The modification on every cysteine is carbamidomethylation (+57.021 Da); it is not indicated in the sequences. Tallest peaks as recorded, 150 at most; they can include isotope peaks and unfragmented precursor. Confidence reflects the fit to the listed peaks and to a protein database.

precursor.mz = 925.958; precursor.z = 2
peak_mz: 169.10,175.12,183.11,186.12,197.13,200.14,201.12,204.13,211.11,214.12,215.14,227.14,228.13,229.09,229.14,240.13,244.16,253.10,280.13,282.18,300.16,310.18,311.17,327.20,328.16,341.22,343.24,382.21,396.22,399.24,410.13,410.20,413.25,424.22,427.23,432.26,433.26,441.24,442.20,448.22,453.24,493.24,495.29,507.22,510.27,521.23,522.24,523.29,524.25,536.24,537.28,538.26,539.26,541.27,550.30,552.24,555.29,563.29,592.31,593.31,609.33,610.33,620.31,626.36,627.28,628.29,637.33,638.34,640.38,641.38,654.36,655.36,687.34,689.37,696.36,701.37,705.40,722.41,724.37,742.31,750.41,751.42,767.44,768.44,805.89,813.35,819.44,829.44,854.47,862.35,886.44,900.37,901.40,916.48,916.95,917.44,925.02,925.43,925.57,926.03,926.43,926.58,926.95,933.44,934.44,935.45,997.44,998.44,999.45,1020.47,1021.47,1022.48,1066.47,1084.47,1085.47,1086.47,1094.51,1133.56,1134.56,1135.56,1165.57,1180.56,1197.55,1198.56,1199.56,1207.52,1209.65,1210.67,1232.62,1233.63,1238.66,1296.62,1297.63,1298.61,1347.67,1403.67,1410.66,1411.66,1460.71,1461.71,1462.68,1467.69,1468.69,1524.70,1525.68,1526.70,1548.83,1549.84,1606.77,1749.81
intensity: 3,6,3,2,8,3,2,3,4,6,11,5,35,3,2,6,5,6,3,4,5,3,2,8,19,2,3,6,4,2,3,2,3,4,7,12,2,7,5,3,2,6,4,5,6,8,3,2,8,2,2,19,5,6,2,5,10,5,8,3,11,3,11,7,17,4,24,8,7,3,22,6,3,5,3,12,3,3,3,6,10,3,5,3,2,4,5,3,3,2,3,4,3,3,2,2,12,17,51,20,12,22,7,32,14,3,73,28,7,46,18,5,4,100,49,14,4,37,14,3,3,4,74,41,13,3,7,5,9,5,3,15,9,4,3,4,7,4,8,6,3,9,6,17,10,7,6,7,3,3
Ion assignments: [(1084.47, "y10"), (1197.55, "y11"), (997.44, "y9"), (1085.47, "y10 M+1"), (1020.47, "y10-CH4SO"), (1198.56, "y11 M+1"), (1133.56, "y11-CH4SO"), (228.13, "b2"), (933.44, "y9-CH4SO"), (998.44, "y9 M+1"), (637.33, "b7-NH3"), (654.36, "b7"), (538.26, "b6-NH3"), (328.16, "int(NVGG)"), (1021.47, "y10-CH4SO M+1"), (1524.70, "y15"), (1296.62, "y12"), (1134.56, "y11-CH4SO M+1"), (1086.47, "y10 M+2"), (934.44, "y9-CH4SO M+1"), (1199.56, "y11 M+2"), (750.41, "b8-NH3"), (555.29, "b6"), (1467.69, "y14"), (1297.63, "y12 M+1"), (1232.62, "y12-CH4SO"), (638.34, "b7-NH3 M+1"), (1460.71, "y15-CH4SO"), (327.20, "b3"), (999.45, "y9 M+2"), (1410.66, "y13"), (441.24, "b5"), (626.36, "a7"), (655.36, "b7 M+1"), (175.12, "y1"), (1461.71, "y15-CH4SO M+1"), (742.31, "y6"), (1468.69, "y14 M+1"), (214.12, "int(NV)"), (1022.48, "y10-CH4SO M+2"), (767.44, "b8"), (563.29, "y5-CH4SO"), (1233.63, "y12-CH4SO M+1"), (539.26, "b6-NH3 M+1"), (813.35, "y7"), (1066.47, "y10-H2O"), (424.22, "b5-NH3"), (211.11, "b2-NH3"), (1411.66, "y13 M+1"), (854.47, "b9"), (1135.56, "y11-CH4SO M+2"), (229.09, "int(GGN)"), (200.14, "a2"), (935.45, "y9-CH4SO M+2"), (413.25, "a5"), (768.44, "b8 M+1"), (751.42, "b8-NH3 M+1"), (183.11, "int(IS-H2O)"), (310.18, "b3-NH3"), (917.44, "precursor-NH3++"), (916.95, "precursor-H2O++"), (537.28, "b6-H2O"), (229.14, "b2 M+1"), (186.12, "int(NV-CO)"), (201.12, "int(IS)")]
Peptide matches:
1. LNVGGNVISPSADTGM[Oxidation]FR - firm, 99%
Theoretical neutral mass: 1849.8992 Da
Matched intensity: 64%
Bond coverage: 11 of 17
Observed mass: 1849.901 Da

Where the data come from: The sample was sourced from Nicotiana benthamiana. Experimental condition: material: leaf; treatment: biotin labelling; extract: streptavidin enrichment of biotinylated proteins. Digestion enzyme: trypsin. Instrument: Q Exactive (fragmentation by HCD).